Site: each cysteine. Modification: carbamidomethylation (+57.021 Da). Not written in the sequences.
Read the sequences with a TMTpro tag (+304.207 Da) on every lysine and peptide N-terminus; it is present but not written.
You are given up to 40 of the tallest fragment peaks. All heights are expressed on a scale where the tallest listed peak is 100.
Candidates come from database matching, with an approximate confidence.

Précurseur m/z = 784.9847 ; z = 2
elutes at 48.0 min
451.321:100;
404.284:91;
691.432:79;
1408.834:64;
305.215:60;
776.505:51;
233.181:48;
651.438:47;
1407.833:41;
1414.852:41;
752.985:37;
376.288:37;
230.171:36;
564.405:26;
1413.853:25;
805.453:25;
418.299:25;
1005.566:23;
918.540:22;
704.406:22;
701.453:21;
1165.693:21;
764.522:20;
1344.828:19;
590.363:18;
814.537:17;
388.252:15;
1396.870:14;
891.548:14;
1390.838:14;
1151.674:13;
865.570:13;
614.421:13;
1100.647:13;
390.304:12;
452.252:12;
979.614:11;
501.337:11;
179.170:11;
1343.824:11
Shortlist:
  VWNTLSIK: 99%
Mods: only the fixed ones
Theoretical neutral mass: 1567.9583 Da
Intensity explained: 46%
Backbone bonds with an ion: 7 of 7
Source protein: Gem-associated protein 5 (GEMIN5, Q8TEQ6)
Protein positions: 406-413
Protein's organism: Homo sapiens
Observed mass: 1567.955 Da
Order not fixed by the main ion series: none
Peak annotations:
305.22,cleaved tag
376.29,a1
404.28,b1
451.32,y1
564.41,y2
590.36,b2
651.44,y3
704.41,b3
764.52,y4
805.45,b4
865.57,y5
918.54,b5
979.61,y6
1005.57,b6
1100.65,b7-H2O
1165.69,y7

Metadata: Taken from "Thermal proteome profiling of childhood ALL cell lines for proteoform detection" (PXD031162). Sampled organism(s): Homo sapiens. Recorded for this sample: material: cells; health: childhood B cell precursor acute lymphoblastic leukemia; extract: soluble protein after heat treatment; fraction: 56. The protease here was trypsin. Acquisition: HCD on Q Exactive HF.